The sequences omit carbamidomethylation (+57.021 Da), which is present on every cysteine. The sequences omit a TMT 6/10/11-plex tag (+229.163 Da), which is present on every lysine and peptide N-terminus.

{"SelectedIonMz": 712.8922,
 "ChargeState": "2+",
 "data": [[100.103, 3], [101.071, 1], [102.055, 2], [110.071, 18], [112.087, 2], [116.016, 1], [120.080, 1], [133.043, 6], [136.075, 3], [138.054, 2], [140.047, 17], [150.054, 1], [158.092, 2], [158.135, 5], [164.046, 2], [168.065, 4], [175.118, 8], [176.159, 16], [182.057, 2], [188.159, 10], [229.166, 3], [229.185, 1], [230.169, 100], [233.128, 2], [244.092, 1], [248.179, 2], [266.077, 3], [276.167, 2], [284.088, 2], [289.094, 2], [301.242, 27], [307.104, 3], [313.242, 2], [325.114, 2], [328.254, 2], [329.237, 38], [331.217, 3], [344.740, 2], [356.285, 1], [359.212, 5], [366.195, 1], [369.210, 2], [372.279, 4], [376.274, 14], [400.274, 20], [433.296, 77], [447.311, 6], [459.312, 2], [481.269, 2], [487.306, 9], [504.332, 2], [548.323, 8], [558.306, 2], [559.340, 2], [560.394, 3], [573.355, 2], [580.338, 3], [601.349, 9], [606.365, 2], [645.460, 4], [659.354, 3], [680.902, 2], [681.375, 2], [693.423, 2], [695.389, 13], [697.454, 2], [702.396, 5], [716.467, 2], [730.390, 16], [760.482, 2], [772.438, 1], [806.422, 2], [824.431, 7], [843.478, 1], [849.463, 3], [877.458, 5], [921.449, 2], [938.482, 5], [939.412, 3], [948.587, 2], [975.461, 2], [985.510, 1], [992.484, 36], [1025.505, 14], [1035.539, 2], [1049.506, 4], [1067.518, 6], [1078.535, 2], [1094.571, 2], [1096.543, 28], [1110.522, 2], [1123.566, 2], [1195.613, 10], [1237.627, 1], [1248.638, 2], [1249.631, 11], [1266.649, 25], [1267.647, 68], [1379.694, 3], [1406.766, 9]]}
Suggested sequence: VASNEFDGK (0.99)
Mods: only the fixed ones; Formula: C57[13C]8H103N13[15N]2O20; Calculated mass: 1423.7713 Da; Explained intensity: 58%; Backbone bonds with an ion: 8 of 8; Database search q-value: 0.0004
Assigned peaks: 102.055 imm E; 120.080 imm F; 230.169 cleaved tag; 244.092 internal-NE; 301.242 a1; 329.237 b1; 372.279 a2; 376.274 y1; 400.274 b2; 433.296 y2; 459.312 a3; 487.306 b3; 548.323 y3; 573.355 a4; 601.349 b4; 695.389 y4; 702.396 a5; 730.390 b5; 806.422 y5-H2O; 824.431 y5; 849.463 a6; 877.458 b6; 921.449 y6-NH3; 938.482 y6; 975.461 b7-NH3; 992.484 b7; 1025.505 y7; 1049.506 b8; 1078.535 y8-H2O; 1096.543 y8

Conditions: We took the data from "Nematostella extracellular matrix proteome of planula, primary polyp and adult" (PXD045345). Source organism: Nematostella vectensis. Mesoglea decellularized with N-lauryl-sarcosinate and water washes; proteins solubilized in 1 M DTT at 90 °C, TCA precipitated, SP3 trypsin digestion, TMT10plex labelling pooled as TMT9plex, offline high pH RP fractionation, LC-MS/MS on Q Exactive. The sample: material: decellularized mesoglea (extracellular matrix). The enzyme used for digestion was trypsin. The instrument was Q Exactive.